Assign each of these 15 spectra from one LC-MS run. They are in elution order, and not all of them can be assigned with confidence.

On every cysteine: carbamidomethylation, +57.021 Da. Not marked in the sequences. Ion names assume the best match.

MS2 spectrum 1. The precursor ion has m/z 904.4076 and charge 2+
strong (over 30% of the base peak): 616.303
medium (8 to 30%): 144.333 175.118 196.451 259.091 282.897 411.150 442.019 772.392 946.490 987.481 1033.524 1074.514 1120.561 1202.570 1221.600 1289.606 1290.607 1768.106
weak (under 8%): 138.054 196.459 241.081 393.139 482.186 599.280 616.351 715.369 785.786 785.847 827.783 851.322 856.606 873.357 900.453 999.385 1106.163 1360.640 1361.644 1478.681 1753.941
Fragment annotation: no assignments
Shortlist: unknown

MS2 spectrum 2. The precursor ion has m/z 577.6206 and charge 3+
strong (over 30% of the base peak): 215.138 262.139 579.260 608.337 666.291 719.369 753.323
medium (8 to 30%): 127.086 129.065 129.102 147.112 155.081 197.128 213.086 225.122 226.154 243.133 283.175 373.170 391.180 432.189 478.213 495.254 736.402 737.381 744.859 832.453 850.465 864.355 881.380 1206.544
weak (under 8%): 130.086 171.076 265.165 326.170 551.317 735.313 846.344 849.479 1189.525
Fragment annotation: no assignments
Shortlist: unidentified

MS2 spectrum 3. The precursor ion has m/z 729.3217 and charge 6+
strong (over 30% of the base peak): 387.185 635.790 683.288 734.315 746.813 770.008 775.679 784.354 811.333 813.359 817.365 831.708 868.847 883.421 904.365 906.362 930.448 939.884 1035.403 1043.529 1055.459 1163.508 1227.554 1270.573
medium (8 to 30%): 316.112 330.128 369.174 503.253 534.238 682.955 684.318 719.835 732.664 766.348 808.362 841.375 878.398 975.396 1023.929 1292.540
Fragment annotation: no assignments
Shortlist: no confident match

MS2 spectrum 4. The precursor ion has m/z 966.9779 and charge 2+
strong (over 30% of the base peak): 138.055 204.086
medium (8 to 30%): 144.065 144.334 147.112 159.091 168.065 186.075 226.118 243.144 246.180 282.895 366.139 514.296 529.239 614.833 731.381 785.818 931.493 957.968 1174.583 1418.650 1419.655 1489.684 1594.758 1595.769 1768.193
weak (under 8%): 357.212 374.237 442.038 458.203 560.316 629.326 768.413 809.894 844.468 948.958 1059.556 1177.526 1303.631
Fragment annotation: no assignments
Shortlist: unassigned

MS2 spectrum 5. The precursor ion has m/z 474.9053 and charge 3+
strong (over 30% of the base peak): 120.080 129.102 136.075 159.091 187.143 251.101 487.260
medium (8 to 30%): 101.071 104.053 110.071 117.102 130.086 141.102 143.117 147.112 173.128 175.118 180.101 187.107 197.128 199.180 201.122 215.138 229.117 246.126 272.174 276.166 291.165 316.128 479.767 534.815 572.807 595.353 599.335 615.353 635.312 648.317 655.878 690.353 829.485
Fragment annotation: no assignments
Shortlist: unidentified

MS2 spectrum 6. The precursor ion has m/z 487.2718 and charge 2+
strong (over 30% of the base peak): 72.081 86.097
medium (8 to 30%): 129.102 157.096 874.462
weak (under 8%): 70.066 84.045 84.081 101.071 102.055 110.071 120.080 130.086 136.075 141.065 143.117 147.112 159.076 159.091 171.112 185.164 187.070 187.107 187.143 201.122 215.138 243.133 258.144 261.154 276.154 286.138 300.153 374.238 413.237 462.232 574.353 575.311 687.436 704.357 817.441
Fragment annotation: no assignments
Shortlist: no reliable match

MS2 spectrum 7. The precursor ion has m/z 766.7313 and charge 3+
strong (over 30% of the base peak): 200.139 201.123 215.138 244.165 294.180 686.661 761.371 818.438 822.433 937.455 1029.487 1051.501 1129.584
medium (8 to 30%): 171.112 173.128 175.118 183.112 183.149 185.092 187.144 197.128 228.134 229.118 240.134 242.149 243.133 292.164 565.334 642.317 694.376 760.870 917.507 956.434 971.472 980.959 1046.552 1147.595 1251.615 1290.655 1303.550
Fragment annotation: no assignments
Shortlist: unknown

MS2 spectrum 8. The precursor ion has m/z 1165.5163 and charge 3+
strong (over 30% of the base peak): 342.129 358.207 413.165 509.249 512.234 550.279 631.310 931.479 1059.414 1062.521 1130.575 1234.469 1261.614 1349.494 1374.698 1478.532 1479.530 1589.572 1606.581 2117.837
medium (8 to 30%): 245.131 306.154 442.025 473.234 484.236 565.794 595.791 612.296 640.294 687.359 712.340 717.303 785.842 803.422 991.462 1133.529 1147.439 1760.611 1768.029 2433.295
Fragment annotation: no assignments
Shortlist: none found

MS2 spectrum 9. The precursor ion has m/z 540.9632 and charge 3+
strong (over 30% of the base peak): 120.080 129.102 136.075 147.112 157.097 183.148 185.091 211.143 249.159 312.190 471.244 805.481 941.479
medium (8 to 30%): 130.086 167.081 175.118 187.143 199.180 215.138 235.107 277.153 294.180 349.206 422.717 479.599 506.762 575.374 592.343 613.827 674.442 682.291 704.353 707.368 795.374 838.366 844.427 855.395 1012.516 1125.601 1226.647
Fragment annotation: no assignments
Shortlist: unidentified

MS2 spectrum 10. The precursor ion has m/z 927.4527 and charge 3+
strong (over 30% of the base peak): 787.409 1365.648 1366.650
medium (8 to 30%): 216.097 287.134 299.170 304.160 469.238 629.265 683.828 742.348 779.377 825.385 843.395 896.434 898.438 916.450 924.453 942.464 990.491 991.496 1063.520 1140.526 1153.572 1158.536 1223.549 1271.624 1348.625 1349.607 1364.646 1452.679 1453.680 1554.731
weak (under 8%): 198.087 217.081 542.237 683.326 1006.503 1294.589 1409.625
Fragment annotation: no assignments
Shortlist: no confident match

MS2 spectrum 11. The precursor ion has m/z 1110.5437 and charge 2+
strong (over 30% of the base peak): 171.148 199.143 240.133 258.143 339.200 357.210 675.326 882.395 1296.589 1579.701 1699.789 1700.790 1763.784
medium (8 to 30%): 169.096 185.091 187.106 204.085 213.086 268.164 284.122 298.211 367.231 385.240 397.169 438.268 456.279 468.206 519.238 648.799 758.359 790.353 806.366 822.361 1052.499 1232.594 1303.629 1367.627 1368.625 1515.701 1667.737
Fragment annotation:
519.238: y(4)
675.326: y(6)
806.366: y(7)
1052.499: y(9)
1296.589: y(11)
648.799: y(11)(2+)
1367.627: y(12)
1579.701: y(14)
790.353: y(14)(2+)
1763.784: y(16)
882.395: y(16)(2+)
199.143: b(2)
298.211: b(3)
385.240: b(4)
456.279: b(5)
258.143: y(2)-H2O
1232.594: y(11)-CH4SO
1303.629: y(12)-CH4SO
1515.701: y(14)-CH4SO
758.359: y(14)-CH4SO(2+)
1699.789: y(16)-CH4SO
367.231: b(4)-H2O
438.268: b(5)-H2O
171.148: a(2)
169.096: AP internal
185.091: PS internal
187.106: VS internal
213.086: PD internal
284.122: PDA internal
357.210: VVSA internal
397.169: PSPD internal
468.206: PSPDA internal
1368.625: y(12) iso1
1700.790: y(16)-CH4SO iso1
Shortlist:
1. VVVSAPSPDAPM[Oxidation]FVMGVNEEK as its M+1 isotope	probable
Theoretical neutral mass: 2218.0650 Da
Bond coverage: 11 of 20

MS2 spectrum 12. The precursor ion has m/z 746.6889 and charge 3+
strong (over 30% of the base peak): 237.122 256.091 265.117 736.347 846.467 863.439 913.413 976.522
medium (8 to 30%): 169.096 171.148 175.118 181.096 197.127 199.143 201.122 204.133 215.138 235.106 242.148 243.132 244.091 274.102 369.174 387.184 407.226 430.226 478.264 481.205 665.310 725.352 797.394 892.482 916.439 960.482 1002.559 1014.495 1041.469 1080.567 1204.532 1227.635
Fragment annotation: no assignments
Shortlist: no peptide assigned

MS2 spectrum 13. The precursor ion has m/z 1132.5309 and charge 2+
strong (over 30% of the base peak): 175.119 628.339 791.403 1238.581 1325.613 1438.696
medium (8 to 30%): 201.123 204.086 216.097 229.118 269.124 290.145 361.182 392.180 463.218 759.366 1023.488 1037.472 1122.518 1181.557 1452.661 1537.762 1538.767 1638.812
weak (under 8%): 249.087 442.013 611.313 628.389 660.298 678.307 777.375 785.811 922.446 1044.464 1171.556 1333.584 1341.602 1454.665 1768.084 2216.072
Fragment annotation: no assignments
Shortlist: no reliable match

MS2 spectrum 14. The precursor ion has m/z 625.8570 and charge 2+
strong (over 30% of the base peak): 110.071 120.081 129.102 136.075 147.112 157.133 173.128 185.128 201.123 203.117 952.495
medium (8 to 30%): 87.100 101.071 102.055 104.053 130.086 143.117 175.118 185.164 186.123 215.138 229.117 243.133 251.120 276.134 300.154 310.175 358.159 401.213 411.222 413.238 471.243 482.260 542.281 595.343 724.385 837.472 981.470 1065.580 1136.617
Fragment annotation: no assignments
Shortlist: no reliable match

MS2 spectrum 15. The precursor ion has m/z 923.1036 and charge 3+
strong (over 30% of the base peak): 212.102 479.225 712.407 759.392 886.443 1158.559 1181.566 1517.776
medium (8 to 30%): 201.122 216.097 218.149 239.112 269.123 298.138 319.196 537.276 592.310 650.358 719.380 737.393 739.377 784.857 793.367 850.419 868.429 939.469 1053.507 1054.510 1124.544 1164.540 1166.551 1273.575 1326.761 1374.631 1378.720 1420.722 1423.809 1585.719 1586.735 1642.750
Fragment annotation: no assignments
Shortlist: unidentified

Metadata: Organism: Sparus aurata. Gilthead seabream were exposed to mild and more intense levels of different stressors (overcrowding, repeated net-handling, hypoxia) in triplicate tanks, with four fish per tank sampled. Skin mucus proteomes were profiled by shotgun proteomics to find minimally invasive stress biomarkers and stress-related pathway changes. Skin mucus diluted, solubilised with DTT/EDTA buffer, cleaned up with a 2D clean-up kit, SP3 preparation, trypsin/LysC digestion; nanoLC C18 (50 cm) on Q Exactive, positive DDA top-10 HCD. The sample: material: skin mucus; treatment: hypoxia. The sample was digested using trypsin. Acquisition instrument: Q Exactive.